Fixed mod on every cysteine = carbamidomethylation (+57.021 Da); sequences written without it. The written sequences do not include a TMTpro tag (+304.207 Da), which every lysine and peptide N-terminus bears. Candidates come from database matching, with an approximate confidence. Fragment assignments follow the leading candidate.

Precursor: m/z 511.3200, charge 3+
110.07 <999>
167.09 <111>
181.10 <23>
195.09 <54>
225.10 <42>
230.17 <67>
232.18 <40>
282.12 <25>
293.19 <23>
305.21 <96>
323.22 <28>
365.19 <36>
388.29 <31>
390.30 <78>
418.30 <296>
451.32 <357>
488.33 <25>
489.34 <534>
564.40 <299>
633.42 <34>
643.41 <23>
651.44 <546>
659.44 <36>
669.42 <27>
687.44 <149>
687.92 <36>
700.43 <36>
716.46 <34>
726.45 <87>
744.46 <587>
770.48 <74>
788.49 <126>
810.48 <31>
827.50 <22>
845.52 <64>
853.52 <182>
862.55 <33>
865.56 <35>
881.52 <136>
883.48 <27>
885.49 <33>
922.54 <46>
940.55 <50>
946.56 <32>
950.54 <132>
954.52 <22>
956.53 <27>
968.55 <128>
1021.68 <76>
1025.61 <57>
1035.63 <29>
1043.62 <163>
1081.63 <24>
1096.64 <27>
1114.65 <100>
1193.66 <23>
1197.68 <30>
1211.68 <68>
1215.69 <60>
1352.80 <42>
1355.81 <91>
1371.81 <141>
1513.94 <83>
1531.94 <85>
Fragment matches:
Imm-H	110.07
int. GH-CO	167.09
int. GH	195.09
int. HS	225.10
int. GHS	282.12
intact tag	305.21
a1+	390.30
b1+	418.30
y1+	451.32
b2+	489.34
y2+	564.40
y3-H2O+	633.42
y3+	651.44
a4+	659.44
b4-H2O+	669.42
b4+	687.44
a5+	716.46
b5-H2O+	726.45
b5+	744.46
y4-H2O+	770.48
y4+	788.49
y5-H2O+	827.50
y5+	845.52
a6+	853.52
b6+	881.52
a7+	940.55
y6+	946.56
b7-H2O+	950.54
b7+	968.55
y7-H2O+	1025.61
y7+	1043.62
b8+	1081.63
y8-H2O+	1096.64
y8+	1114.65
prec+	1531.94
Proposed sequence: IAPTGHSLK
Match probability: 99%
Modifications: only the fixed ones; Molecular formula: C57[13C]14H120N14[15N]4O18; Observed mass: 1530.938 Da; Residues the ladder does not order: none

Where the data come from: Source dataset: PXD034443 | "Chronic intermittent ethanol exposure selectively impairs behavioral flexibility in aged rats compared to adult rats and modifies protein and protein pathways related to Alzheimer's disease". Sample species: Rattus norvegicus. The sample: material: hippocampus; time: aged (70 weeks old at start); tmt mix: ethanol gavage and water gavage rats; fraction: 14. Cleaved with trypsin. Data acquired on Q Exactive HF.